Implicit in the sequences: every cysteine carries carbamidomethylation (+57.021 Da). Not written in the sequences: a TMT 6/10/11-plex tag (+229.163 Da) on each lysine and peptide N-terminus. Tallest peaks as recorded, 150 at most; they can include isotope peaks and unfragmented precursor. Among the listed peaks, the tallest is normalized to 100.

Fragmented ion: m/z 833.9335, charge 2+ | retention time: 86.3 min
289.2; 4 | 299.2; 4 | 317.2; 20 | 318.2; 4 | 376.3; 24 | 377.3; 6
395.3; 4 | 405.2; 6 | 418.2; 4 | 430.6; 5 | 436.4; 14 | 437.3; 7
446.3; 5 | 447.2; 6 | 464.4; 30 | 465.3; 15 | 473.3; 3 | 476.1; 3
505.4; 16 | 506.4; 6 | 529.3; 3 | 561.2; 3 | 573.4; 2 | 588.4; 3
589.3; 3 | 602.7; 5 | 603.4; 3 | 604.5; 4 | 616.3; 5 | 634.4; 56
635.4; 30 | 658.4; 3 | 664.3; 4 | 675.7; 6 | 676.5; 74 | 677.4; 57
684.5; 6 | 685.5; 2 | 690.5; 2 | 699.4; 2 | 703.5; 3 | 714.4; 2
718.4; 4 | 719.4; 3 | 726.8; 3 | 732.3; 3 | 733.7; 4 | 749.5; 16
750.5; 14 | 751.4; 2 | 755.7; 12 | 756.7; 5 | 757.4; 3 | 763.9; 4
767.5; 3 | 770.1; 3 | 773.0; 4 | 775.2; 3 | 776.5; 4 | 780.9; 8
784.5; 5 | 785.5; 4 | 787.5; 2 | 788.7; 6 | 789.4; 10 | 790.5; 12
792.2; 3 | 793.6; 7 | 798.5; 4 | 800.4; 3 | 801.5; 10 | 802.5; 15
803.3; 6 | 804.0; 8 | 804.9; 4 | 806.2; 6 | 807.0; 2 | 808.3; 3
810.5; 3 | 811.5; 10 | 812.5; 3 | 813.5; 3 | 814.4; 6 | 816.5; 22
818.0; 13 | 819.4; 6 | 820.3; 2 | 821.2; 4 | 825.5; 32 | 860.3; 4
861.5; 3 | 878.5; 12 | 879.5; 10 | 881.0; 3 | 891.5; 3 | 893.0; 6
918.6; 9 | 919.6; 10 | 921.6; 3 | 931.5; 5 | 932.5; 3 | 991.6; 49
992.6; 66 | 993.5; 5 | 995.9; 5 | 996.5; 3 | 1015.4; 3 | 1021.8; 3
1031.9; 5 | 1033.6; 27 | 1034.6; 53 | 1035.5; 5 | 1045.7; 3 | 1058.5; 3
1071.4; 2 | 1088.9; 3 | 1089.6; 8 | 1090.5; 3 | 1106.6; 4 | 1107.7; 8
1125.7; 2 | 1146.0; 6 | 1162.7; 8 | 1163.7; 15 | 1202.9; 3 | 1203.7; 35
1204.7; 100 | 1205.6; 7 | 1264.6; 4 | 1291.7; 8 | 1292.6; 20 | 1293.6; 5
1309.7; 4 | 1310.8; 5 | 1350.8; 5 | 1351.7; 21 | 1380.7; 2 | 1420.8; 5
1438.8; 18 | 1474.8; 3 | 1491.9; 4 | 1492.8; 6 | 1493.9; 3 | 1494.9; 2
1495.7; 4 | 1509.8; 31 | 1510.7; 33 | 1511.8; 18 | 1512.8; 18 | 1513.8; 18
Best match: SFPDIEDEEK (confidence 99%)
PTMs: only the fixed ones; Precursor error: +1.3 ppm; Intensity explained: 32%; Bonds covered: 9 of 9; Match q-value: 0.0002; Order taken from the database: none
Labelled peaks:
676.5 → b4+
634.4 → y3+
991.6 → y6+
1203.7 → y8+
635.4 → y3+ isotope
464.4 → b2+
1033.6 → b7+
376.3 → y1+
317.2 → b1+
505.4 → y2+
749.5 → y4+
436.4 → a2+
878.5 → y5+
789.4 → b5+
918.6 → b6+
1162.7 → b8+
1291.7 → b9+
1089.6 → y7-NH3+
506.4 → y2+ isotope
377.3 → y1+ isotope
446.3 → b2-H2O+
1350.8 → y9+
289.2 → a1+
1106.6 → y7+
658.4 → b4-H2O+
1090.5 → y7-NH3+ isotope

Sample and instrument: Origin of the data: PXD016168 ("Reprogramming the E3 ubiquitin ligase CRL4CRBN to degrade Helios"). The sample is from Homo sapiens. The sample: run type: fraction series; strain: Jurkat; material: cells; health: T-cell acute lymphoblastic leukemia cell line; time: 4 hours; tmt channels: vehicle (DMSO) x3, ALV1 1 µM, ALV2 1 µM; fraction: 16. Digestion was done with trypsin. Spectra were acquired by CID fragmentation; the instrument was Orbitrap Fusion Lumos. Fragment tolerance: 0.5 m/z.